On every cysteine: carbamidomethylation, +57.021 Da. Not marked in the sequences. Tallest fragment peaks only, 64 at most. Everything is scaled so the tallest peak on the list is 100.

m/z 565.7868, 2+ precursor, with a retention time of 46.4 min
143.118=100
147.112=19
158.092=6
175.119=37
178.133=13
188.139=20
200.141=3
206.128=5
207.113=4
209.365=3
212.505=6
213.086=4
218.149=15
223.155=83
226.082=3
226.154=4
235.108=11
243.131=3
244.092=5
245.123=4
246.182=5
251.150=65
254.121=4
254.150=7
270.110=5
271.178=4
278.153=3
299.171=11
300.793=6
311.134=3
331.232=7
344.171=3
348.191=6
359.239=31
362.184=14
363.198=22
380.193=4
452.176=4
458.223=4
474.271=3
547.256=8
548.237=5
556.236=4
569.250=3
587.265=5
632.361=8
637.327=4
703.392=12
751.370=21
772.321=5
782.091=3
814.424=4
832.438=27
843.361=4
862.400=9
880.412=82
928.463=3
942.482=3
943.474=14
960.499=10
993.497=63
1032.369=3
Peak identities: 223.155 = a2 | 880.412 = y7 | 251.150 = b2 | 993.497 = y8 | 175.119 = y1 | 359.239 = y3 | 751.370 = y6 | 362.184 = b3-H2O | 862.400 = y7-H2O | 158.092 = y1-NH3 | 244.092 = int(EN) | 772.321 = b6 | 637.327 = y5 | 380.193 = b3 | 271.178 = y2-NH3 | 843.361 = b7 | 226.082 = int(EN-H2O) | 243.131 = int(LE)
Sequence: HLENYDAIR (fairly confident, 90%)
PTMs: none
Precursor mass error: +6.6 ppm
Cleavages seen: 7 of 8
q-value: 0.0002
Protein: Ubiquitin carboxyl-terminal hydrolase isozyme L3 (Uchl3, Q91Y78)
Location: 137-145
Species: Rattus norvegicus
Measured neutral mass: 1129.559 Da
Order not fixed by the main ion series: Y5-D6

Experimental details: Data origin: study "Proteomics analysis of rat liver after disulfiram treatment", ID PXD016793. The sample was prepared from Rattus norvegicus. Sample conditions: strain: Sprague-Dawley; material: liver; treatment: none (standard diet alone); dose: 0 mg/kg body weight; medium: standard diet; time: 12 weeks. Digestion was done with trypsin. Fragmentation: HCD; instrument: Q Exactive.